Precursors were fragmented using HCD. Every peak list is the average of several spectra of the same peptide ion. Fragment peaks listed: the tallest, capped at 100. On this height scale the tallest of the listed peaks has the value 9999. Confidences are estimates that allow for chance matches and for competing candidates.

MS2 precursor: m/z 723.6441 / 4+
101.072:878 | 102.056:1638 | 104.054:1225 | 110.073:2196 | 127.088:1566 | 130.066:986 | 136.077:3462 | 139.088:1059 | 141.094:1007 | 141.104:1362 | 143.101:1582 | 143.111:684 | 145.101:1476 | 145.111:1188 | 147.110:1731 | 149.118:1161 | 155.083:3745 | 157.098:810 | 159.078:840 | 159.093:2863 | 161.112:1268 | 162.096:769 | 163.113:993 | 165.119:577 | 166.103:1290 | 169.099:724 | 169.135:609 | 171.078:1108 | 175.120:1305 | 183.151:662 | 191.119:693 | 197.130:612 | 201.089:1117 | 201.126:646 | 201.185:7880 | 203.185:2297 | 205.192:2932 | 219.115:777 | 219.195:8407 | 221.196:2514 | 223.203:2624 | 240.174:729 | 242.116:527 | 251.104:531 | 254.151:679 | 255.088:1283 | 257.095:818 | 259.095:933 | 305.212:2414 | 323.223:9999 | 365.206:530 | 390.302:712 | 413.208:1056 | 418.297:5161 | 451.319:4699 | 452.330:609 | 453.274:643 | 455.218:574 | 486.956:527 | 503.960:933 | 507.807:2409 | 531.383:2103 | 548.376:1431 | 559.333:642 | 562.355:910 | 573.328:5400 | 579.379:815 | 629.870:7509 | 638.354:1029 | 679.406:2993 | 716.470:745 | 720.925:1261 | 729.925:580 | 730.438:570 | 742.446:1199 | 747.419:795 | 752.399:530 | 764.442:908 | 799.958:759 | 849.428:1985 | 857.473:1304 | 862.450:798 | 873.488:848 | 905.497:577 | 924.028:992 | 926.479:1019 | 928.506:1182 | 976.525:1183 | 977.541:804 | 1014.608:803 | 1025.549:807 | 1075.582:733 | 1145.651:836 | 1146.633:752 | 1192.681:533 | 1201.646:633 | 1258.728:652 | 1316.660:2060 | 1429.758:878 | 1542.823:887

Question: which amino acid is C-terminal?
That is lysine (K).

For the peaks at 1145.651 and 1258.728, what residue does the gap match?
Observed difference: 113.077. Matching residue: leucine or isoleucine (L/I). Residue mass: 113.084.

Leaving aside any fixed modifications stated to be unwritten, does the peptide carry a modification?
Yes, this peptide has an iTRAQ 8-plex tag on the N-terminus and an iTRAQ 8-plex tag on K22.

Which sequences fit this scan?
(itraq8)-LRPSGAAGMLVTSAEAFADYQK(itraq8)
ID confidence: high
Runners-up: none in contention

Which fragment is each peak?
101.072: immonium Q | 102.056: immonium E | 104.054: immonium M | 136.077: immonium Y | 242.116: internal PSG | 305.212: tag ion | 390.302: a1+ | 418.297: b1+ | 451.319: y1+ | 452.330: y1+ iso1 | 507.807: b8++ | 562.355: y2-NH3+ | 573.328: b9++ | 579.379: y2+ | 629.870: b10++ | 679.406: b11++ | 720.925: b12-H2O++ | 729.925: b12++ | 730.438: b12++ iso1 | 742.446: y3+ | 764.442: b13-H2O++ | 799.958: b14-H2O++ | 857.473: y4+ | 873.488: b15++ | 928.506: y5+ | 1014.608: b8+ | 1075.582: y6+ | 1145.651: b9+ | 1146.633: y7+ | 1258.728: b10+